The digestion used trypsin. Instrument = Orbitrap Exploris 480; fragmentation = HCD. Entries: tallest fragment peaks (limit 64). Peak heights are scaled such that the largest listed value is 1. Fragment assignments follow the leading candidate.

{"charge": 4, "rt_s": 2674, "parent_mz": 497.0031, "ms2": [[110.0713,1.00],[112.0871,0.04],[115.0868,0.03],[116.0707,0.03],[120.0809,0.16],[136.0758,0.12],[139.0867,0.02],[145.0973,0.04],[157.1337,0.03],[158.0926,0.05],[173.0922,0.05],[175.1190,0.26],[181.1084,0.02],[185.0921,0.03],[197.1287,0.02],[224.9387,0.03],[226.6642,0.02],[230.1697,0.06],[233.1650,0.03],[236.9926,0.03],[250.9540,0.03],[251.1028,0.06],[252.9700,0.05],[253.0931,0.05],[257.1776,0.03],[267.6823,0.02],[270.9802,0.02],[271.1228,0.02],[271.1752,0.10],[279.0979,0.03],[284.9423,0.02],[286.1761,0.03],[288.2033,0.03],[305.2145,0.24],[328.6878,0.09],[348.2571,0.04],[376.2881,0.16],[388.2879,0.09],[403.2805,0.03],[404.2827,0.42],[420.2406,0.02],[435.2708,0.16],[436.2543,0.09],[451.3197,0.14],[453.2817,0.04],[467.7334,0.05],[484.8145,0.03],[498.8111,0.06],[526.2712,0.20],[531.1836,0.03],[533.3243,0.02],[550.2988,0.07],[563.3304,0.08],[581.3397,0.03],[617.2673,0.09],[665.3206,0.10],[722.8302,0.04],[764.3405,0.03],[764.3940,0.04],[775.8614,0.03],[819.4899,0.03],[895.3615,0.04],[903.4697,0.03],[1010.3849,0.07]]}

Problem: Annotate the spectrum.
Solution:
175.1190  y1 +R
288.2033  y2 +L
435.2708  y3 +F
550.2988  y4 +D
665.3206  y5 +D
764.3940  y6 +V
526.2712  y8²⁺ +MR
722.8302  y11²⁺ +DYD
404.2827  b1 +(+304.21)-V
271.1752  b2²⁺ +H
328.6878  b3²⁺ +D
467.7334  b5²⁺ +YD
775.8614  b10²⁺
158.0926  y1-NH3
903.4697  y7-NH3
376.2881  a1
251.1028  internal-DY-CO
253.0931  internal-HD
279.0979  internal-DY
531.1836  internal-HDYD
110.0713  H immonium
112.0871  R-NH3 immonium
120.0809  F immonium
136.0758  Y immonium
305.2145  tag ion

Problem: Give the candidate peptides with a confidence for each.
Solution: (+304.21)-VHDYDMRVDDFLR
Estimated confidence: almost certain

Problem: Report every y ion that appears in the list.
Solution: y1, y2, y3, y4, y5, y6, y8 and y11.